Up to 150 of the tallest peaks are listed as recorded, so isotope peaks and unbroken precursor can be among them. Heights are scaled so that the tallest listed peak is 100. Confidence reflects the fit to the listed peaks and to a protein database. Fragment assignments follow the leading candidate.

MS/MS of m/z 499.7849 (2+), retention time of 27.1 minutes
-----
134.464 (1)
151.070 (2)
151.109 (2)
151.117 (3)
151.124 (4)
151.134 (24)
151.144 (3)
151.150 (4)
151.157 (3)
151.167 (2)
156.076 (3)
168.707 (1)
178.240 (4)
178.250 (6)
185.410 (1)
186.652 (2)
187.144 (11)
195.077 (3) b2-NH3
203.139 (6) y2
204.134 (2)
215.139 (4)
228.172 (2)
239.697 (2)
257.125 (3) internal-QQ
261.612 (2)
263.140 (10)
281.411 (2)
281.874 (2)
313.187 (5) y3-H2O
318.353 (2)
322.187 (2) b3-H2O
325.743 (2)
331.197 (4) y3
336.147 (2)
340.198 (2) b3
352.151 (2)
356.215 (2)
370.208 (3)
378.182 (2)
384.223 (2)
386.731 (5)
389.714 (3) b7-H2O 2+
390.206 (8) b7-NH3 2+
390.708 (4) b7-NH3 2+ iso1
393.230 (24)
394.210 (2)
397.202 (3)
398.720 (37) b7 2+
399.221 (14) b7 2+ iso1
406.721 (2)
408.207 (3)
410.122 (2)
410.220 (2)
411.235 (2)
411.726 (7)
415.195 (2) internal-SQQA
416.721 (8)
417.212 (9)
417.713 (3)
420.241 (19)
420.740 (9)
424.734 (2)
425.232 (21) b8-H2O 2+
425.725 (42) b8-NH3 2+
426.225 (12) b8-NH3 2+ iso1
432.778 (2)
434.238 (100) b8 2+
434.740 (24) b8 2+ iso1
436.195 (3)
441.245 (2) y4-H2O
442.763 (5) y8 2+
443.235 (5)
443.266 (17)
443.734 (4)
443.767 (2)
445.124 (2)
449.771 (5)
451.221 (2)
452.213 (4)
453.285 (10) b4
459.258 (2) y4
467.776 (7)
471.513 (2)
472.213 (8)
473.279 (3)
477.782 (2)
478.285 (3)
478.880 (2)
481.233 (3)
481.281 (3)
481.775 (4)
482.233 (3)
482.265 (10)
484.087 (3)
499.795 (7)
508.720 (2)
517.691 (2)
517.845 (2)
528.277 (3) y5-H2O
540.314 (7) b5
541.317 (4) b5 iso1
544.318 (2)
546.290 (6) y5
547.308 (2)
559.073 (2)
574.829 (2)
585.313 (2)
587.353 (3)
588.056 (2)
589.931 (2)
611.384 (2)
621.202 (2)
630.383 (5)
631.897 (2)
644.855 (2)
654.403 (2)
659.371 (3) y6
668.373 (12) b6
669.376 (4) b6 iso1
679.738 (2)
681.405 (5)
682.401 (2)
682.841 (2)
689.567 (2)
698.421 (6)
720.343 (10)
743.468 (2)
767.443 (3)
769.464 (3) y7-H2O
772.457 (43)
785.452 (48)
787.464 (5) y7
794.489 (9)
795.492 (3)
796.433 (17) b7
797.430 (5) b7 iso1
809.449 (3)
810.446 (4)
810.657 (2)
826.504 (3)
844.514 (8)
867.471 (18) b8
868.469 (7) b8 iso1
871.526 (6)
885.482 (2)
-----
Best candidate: NPKISQQAL
Confidence: very strong
Theoretical neutral mass: 997.5556 Da
Precursor mass error: -0.4 ppm
Bonds covered: 8 of 8
Source protein: Tetratricopeptide repeat protein 5 (TTC5, Q8N0Z6)
Protein's organism: Homo sapiens
Precursor neutral mass: 997.555 Da

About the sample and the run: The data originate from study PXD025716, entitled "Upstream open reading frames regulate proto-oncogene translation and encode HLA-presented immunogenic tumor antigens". Sample source (organism): Homo sapiens. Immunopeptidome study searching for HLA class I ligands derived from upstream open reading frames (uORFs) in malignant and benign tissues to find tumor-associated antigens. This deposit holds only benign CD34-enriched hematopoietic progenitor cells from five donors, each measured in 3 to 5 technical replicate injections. Enzyme: none (no digestion step). Frag. method: CID.